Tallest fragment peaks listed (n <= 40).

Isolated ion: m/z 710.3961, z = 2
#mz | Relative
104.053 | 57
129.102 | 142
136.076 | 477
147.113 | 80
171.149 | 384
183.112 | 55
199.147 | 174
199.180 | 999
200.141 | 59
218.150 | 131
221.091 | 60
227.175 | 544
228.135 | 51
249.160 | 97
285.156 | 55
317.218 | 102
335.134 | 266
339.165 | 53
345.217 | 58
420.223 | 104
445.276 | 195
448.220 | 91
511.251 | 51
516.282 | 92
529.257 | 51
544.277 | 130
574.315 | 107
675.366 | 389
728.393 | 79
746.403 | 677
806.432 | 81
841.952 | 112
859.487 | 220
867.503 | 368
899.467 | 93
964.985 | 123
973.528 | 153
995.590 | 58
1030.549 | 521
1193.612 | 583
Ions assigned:
* 147.11 = y1 +K
* 218.15 = y2 +A
* 317.22 = y3 +V
* 445.28 = y5 +GA
* 574.32 = y6 +E
* 675.37 = y7 +T
* 746.40 = y8 +A
* 859.49 = y9 +L
* 973.53 = y10 +N
* 1030.55 = y11 +G
* 1193.61 = y12 +Y
* 227.18 = b2 +IL
* 129.10 = y1-H2O
* 200.14 = y2-H2O
* 544.28 = b5-NH3
* 728.39 = b7-NH3
* 199.18 = a2
* 221.09 = internal YG
* 228.14 = internal NL
* 285.16 = internal GNL
* 335.13 = internal YGN
* 448.22 = internal LYGN
* 136.08 = imm. Y
Candidate: ILYGNLATEGAVAK
Reliability: confident, 99%
Formula: C64H106N16O20; Monoisotopic mass: 1418.7769 Da; Cleavages seen: 11 of 13; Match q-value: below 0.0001

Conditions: Species of origin: Maribacter sp. MAR_2009_72. Experimental condition: strain: MAR_2009_72 (DSM 29384); material: cells; medium: HaHa_100V with 0.3 g/L casamino acids; treatment: galactose; dose: 2 g/L; time: harvest at OD600 0.25. Digestion: trypsin. Fragment spectra were generated by HCD and measured on Q Exactive HF.